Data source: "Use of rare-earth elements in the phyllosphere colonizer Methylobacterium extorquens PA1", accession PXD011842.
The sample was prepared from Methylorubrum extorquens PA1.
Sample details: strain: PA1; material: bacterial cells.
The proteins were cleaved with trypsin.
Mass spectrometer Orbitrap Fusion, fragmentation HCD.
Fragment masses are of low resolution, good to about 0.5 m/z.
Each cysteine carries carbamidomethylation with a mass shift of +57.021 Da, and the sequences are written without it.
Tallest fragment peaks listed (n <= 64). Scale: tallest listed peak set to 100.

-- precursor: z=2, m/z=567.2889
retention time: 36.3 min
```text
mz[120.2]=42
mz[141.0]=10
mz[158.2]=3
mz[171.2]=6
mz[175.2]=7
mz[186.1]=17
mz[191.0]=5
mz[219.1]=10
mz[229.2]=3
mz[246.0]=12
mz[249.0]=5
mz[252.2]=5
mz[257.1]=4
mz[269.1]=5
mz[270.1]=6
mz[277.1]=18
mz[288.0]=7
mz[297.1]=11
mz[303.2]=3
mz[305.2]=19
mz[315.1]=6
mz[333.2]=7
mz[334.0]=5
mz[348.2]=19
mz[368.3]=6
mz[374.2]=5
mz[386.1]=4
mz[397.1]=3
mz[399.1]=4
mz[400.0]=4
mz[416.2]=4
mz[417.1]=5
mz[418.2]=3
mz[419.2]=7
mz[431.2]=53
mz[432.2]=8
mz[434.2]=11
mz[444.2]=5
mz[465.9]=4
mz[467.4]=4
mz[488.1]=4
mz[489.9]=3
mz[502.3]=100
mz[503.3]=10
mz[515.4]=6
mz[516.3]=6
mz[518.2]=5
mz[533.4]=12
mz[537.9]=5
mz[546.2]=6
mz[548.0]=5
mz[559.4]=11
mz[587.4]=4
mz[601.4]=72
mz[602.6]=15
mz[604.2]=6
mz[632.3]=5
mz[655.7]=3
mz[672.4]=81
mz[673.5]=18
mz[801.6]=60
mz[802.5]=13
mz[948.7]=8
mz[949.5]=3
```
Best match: GGAFEAVAGQAR 99%
Formula: C48H76N16O16 | Theoretical neutral mass: 1132.5625 Da | Mass error: +0.6 ppm | Backbone bonds with an ion: 9 of 11 | Residues the ladder does not order: G1-A3
Interpreted peaks:
120.2 → immonium F
175.2 → y(1)+
186.1 → b(3)+
229.2 → y(2)-NH3+
246.0 → y(2)+
305.2 → a(4)+
315.1 → b(4)-H2O+
333.2 → b(4)+
374.2 → y(3)+
431.2 → y(4)+
432.2 → y(4)+ isotope
434.2 → a(5)+
444.2 → b(5)-H2O+
502.3 → y(5)+
503.3 → y(5)+ isotope
515.4 → b(6)-H2O+
533.4 → b(6)+
601.4 → y(6)+
602.6 → y(6)+ isotope
632.3 → b(7)+
672.4 → y(7)+
673.5 → y(7)+ isotope
801.6 → y(8)+
802.5 → y(8)+ isotope
948.7 → y(9)+